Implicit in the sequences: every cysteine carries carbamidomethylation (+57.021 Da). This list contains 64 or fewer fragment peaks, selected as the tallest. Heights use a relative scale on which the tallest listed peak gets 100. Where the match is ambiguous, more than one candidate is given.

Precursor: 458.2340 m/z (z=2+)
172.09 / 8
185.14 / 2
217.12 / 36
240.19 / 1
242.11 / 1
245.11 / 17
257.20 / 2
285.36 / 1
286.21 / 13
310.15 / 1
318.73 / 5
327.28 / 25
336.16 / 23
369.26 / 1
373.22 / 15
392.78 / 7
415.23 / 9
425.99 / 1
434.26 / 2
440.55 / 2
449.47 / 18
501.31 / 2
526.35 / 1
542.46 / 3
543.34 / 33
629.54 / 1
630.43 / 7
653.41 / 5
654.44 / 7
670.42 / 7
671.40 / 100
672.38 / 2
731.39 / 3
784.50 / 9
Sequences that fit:
  MIQQETR[Label:13C(6)15N(4)], confident, 99%
Mods: a heavy SILAC label on R7 | Theoretical neutral mass: 914.4519 Da | Bond coverage: 6 of 6 | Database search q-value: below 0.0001 | Protein match: Large ribosomal subunit protein uL14 (rplN, A6QJ82) | Measured neutral mass: 914.453 Da
Fragment annotation:
y5	671.40
a2	217.12
y4	543.34
y5-18^2	327.28
y5^2	336.16
parent-18^2	449.47
b2	245.11
b3	373.22
y2	286.21
y6	784.50
y3	415.23
y5-17	654.44
y6^2	392.78
b5	630.43
y5-18	653.41
b6	731.39
y1	185.14
b4	501.31
y5 M+1	672.38

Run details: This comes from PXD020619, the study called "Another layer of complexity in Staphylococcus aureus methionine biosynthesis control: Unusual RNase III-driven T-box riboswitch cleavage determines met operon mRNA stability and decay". The biological source of the sample is Staphylococcus aureus subsp. aureus str. Newman. Proteins were digested with trypsin. MS/MS fragmentation: CID. Expect fragment mass errors of up to 0.5 m/z.